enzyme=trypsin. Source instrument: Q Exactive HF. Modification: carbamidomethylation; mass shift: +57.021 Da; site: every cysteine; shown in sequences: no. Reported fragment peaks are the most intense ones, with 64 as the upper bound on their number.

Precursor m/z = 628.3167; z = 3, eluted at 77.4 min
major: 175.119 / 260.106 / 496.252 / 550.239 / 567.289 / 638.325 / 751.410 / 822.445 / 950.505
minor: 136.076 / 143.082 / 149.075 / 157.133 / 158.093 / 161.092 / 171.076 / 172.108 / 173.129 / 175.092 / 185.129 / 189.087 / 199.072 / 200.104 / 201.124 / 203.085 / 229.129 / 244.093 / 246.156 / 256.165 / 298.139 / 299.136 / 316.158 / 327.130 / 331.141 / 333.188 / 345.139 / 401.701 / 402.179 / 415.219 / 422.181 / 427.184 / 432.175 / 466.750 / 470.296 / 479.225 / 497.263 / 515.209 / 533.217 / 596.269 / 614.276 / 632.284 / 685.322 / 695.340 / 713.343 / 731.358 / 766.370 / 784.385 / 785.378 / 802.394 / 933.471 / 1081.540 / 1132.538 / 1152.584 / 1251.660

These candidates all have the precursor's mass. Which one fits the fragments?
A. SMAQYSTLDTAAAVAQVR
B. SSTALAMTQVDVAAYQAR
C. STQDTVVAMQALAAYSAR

C. Matches (b and y ions) = 1 for A, 2 for B and 19 for C.

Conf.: 99%
Peak assignments:
136.076 imm Y
143.082 int. AA
157.133 int. AL-CO
158.093 y1-NH3
161.092 a2
171.076 b2-H2O
172.108 int. QA-CO
173.129 int. TV-CO
175.092 int. AM-CO
175.119 y1
185.129 int. AL
189.087 b2
200.104 int. QA
201.124 int. TV
203.085 int. AM
229.129 y2-NH3
244.093 int. QD
246.156 y2
256.165 int. ALA
260.106 int. MQ
299.136 b3-H2O
316.158 y3-NH3
327.130 int. TQD-H2O
331.141 int. AMQ
333.188 y3
345.139 int. TQD
402.179 int. AMQA
415.219 int. DTVV
432.175 b4
466.750 y9-H2O 2+
479.225 y4-NH3
496.252 y4
515.209 b5-H2O
533.217 b5
567.289 y5
614.276 b6-H2O
632.284 b6
638.325 y6
713.343 b7-H2O
731.358 b7
751.410 y7
784.385 b8-H2O
802.394 b8
822.445 y8
933.471 y9-NH3
950.505 y9
1081.540 y10
1132.538 b11
1152.584 y11
1251.660 y12